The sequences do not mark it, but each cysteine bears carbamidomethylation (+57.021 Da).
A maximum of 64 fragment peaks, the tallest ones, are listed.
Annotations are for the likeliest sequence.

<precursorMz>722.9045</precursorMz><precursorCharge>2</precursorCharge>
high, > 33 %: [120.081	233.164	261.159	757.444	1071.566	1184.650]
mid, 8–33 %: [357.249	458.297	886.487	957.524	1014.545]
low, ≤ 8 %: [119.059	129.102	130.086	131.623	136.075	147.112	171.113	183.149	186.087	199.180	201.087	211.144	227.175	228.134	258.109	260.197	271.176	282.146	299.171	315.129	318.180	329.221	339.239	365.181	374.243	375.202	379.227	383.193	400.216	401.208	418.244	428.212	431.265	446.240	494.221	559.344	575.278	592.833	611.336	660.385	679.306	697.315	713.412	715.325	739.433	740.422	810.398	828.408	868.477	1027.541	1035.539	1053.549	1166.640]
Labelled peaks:
120.081 imm(F)
129.102 y1-H2O
130.086 y1-NH3
147.112 y1
171.113 int IG
183.149 int PL-CO
186.087 int GGA
199.180 int LI-CO
201.087 int AE
211.144 int PL
227.175 int LI
228.134 int IGG
233.164 a2
258.109 int GAE
260.197 y2
261.159 b2
299.171 int IGGA
315.129 int GGAE
339.239 y3-H2O
357.249 y3
374.243 b3
379.227 y7++
431.265 b4
458.297 y4
559.344 y5
592.833 y12++
611.336 int PTTTPL
660.385 y6
739.433 y7-H2O
740.422 y7-NH3
757.444 y7
868.477 y8-H2O
886.487 y8
957.524 y9
1014.545 y10
1053.549 y11-H2O
1071.566 y11
1166.640 y12-H2O
1184.650 y12
Assignment: FLIGGAEPTTTPLK
Certainty: confident
Mods: none
Formula: C67H109N15O20
Calculated monoisotopic mass: 1443.7973 Da
Precursor mass error: -2.0 ppm
Explained intensity: 89%
Backbone bonds with an ion: 12 of 13
From protein: 4-deoxy-L-threo-5-hexosulose-uronate ketol-isomerase (kduI, D8DVQ3)
Protein positions: 80-93
Taxon: Segatella baroniae

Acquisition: This one is from Segatella baroniae B14. Recorded for this sample: strain: B14; material: cells; medium: M2-B. The sample was digested using trypsin. The measurements used Q Exactive HF as the mass spectrometer and HCD for fragmentation.